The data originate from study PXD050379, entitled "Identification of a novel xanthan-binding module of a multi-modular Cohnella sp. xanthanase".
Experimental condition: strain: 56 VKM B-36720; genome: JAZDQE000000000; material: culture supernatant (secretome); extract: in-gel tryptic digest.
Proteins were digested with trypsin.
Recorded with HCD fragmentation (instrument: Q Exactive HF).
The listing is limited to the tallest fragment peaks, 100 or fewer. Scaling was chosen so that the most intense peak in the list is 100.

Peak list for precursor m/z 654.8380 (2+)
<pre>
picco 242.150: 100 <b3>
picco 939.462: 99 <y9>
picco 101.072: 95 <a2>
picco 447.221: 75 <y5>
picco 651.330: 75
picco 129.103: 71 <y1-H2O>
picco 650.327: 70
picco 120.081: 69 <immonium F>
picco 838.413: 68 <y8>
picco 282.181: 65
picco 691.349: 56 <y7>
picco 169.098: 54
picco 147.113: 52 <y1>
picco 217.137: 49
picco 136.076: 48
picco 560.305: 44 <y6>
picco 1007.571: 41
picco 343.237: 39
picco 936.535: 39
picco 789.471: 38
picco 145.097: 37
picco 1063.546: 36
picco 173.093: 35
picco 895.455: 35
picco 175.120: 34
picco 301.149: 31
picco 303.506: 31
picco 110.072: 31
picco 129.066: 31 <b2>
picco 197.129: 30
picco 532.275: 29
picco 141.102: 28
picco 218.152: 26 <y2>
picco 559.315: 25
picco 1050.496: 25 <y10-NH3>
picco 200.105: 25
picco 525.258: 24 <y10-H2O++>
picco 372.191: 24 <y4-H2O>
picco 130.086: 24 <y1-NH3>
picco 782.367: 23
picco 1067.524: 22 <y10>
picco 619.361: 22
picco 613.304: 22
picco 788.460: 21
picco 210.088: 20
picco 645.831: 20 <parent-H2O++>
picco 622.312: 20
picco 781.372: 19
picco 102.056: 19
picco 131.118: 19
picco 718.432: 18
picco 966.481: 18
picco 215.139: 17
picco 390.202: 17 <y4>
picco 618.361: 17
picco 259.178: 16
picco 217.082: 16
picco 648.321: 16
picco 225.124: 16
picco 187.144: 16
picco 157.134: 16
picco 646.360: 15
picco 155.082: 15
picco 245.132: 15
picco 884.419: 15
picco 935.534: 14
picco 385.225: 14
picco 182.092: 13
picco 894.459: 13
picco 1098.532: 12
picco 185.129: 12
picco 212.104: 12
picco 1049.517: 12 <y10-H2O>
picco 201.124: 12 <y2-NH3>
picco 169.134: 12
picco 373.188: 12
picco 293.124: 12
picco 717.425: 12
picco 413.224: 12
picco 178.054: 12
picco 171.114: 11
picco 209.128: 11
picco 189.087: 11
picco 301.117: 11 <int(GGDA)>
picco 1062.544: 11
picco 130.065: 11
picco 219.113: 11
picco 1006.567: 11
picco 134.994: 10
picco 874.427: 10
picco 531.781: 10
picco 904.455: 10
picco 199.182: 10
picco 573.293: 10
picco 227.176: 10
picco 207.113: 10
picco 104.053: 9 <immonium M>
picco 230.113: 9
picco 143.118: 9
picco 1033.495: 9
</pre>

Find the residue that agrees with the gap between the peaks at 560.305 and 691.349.
A gap of 131.044 fits methionine (M), residue mass 131.040.

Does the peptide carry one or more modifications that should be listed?
No, none to report.

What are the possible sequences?
- GALQTFMIGGDAK - 0.99

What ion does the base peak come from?
m/z: 242.150 | Ion: b3 | Description: the first 3 residues (GAL), charge 1+

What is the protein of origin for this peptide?
Alpha-amylase family glycosyl hydrolase (KB449_26665, A0ABT6TQH7, Cohnella hashimotonis), residues 831 to 843.

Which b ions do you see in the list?
b2 and b3.